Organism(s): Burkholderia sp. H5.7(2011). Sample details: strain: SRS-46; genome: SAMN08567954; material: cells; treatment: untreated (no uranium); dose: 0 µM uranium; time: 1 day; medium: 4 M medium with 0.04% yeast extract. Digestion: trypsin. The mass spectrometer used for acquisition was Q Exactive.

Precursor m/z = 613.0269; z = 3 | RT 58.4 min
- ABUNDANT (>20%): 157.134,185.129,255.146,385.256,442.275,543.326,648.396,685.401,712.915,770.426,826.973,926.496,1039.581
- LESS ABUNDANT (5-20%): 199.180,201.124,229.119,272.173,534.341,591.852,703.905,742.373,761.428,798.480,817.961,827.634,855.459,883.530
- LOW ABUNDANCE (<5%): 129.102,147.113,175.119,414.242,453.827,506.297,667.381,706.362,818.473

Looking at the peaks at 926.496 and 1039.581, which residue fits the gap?
Delta = 113.085; match: leucine or isoleucine (L/I) (residue mass 113.084).

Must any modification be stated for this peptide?
No, there is none to report.

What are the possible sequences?
ALIDEIDRLIAATGIPR
ID confidence: confident, 99%
Next best: none found

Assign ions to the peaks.
157.134 a2 | 175.119 y1 | 185.129 b2 | 201.124 int(ID-CO) | 229.119 int(ID) | 255.146 y2-NH3 | 272.173 y2 | 385.256 y3 | 442.275 y4 | 534.341 y10^2 | 543.326 y5 | 591.852 y11^2 | 648.396 y12^2 | 685.401 y7 | 703.905 y13-H2O^2 | 712.915 y13^2 | 761.428 y14-H2O^2 | 770.426 y14^2 | 798.480 y8 | 817.961 y15-H2O^2 | 826.973 y15^2 | 926.496 b8 | 1039.581 b9

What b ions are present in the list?
b2, b8 and b9.

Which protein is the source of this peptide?
Alcohol dehydrogenase (WK67_29705, A0AAU8UPL5, Burkholderia ubonensis), residues 323 to 339 (not unique: other genes encoding it, 13).